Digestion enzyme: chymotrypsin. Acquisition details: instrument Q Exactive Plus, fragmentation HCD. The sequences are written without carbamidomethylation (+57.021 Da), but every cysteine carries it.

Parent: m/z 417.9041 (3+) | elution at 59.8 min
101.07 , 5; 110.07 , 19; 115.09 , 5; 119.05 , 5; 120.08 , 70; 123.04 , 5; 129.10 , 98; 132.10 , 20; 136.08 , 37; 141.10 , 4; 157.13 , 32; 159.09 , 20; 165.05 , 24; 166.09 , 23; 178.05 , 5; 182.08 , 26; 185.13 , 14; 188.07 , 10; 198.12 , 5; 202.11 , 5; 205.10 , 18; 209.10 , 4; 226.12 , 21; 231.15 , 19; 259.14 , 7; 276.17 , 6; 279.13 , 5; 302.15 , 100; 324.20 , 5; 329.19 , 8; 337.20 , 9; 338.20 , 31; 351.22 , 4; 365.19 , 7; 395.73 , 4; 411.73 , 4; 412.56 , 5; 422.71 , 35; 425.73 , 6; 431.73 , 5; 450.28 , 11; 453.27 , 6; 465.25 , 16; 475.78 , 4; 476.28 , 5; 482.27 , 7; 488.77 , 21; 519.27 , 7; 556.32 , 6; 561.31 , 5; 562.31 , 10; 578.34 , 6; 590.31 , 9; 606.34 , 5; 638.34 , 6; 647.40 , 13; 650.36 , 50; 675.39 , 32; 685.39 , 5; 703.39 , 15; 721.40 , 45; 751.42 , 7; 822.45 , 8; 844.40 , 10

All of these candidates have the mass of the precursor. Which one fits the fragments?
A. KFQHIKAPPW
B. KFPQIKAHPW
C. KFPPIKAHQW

Option B. In terms of matched b and y ions, the counts are 6 for A, 8 for B and 4 for C.

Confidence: 99%
Annotation:
205.10,y1
302.15,y2
638.34,y5
751.42,y6
488.77,y8^2
562.31,y9^2
276.17,b2
475.78,b8^2
431.73,y7-NH3^2
259.14,b2-NH3
337.20,KAH internal
450.28,IKAH internal
675.39,PQIKAH internal
101.07,imm(Q)
110.07,imm(H)
120.08,imm(F)
159.09,imm(W)
476.28,b8^2 M+1